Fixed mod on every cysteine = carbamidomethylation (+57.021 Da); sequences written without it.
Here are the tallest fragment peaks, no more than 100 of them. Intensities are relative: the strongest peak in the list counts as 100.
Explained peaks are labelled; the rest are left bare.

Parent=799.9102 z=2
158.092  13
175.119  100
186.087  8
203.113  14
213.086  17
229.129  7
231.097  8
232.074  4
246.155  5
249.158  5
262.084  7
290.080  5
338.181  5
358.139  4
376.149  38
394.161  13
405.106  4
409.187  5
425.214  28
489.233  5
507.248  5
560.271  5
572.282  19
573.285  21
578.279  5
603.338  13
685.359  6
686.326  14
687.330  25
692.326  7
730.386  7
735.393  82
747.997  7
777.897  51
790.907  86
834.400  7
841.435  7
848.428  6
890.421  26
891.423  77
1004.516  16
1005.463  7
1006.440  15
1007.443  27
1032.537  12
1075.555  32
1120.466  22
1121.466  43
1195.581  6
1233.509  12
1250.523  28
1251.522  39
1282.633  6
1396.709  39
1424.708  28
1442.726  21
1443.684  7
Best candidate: no confident match

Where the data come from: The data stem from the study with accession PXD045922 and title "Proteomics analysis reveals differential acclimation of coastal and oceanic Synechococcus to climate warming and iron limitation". Proteins were digested with trypsin. MS instrument: Q Exactive.